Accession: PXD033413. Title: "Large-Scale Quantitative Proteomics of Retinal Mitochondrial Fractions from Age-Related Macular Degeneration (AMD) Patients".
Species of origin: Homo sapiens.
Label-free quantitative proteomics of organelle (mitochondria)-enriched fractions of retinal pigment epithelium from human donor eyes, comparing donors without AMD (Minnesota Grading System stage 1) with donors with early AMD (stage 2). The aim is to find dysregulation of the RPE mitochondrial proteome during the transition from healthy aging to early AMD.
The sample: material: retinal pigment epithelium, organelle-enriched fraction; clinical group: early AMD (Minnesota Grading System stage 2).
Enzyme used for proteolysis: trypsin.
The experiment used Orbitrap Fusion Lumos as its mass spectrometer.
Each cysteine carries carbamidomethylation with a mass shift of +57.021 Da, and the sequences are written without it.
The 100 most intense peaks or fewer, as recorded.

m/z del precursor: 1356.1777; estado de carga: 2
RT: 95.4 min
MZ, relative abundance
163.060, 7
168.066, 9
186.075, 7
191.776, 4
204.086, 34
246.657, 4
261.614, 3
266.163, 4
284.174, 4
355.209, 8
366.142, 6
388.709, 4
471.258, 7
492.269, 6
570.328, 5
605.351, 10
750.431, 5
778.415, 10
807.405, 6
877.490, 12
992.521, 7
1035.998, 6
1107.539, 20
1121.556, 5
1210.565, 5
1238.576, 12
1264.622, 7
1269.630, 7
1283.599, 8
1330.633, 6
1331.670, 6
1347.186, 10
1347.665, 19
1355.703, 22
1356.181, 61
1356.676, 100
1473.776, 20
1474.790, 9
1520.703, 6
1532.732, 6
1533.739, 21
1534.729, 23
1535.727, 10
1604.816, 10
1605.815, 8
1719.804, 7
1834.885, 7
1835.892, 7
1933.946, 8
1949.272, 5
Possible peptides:
* ALTNAVAHVDDMPNALSALSDLHAHK - 0.99
Mods: none
Chemical formula: C116H187N35O38S
Calculated monoisotopic mass: 2710.3497 Da
Cleavages seen: 14 of 25
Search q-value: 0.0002
From protein: Hemoglobin subunit alpha (HBA1, P69905)
Location: 66-91
Peptide ends: one end was not made by the enzyme
Peaks accounted for: 266.163 [y2-18] | 284.174 [y2] | 355.209 [y3] | 471.258 [b5] | 492.269 [y4] | 570.328 [b6] | 605.351 [y5] | 778.415 [b8] | 807.405 [y7] | 877.490 [b9] | 992.521 [b10] | 1035.998 [y19^2] | 1107.539 [b11] | 1238.576 [b12] | 1347.186 [p-18^2] | 1347.665 [p-17^2] | 1356.181 [p^2] | 1356.676 [p^2 iso1] | 1473.776 [y14] | 1474.790 [y14 iso1] | 1520.703 [b15] | 1604.816 [y15] | 1605.815 [y15 iso1] | 1834.885 [y17] | 1835.892 [y17 iso1] | 1933.946 [y18]